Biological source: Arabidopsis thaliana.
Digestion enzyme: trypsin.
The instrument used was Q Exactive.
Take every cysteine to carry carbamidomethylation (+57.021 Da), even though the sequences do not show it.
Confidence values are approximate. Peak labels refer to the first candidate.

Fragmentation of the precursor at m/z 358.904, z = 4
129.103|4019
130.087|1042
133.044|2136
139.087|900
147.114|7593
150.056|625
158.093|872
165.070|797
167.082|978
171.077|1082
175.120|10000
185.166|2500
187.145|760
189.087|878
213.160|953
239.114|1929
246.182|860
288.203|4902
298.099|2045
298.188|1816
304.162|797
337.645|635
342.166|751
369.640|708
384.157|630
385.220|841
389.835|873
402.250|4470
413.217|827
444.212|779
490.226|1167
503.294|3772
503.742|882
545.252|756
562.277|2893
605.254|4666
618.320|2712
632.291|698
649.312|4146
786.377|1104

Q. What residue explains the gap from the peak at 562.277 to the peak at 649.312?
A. A gap of 87.035 fits serine (S), residue mass 87.032.

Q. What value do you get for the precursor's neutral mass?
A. The neutral mass is 1431.587 Da, from (m/z − 1.00728) × 4.

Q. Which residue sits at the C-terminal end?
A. Residue: arginine (R).

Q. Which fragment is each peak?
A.
imm C(cam)	133.04
y1-NH3	158.09
y1	175.12
internal HT	239.11
y2	288.20
internal CH	298.10
y8 3+	342.17
y3-NH3	385.22
y3	402.25
y7 2+	444.21
y8-H2O 2+	503.74
y4-NH3	545.25
y4	562.28
y5-NH3	632.29
y5	649.31
y6	786.38

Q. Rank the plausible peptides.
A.
#1 TM(ox)CHTHSCNLR - firm

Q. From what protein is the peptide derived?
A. Glutamate dehydrogenase 2 (GDH2, Q38946), residues 379 to 389; it is shared, with other genes numbering 1.

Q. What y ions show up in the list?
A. y1, y2, y3, y4, y5, y6, y7 and y8.

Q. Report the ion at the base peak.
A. For m/z 175.120, the assignment is y1: the last residue (R), charge 1+.

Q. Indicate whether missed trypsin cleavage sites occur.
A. No missed cleavages.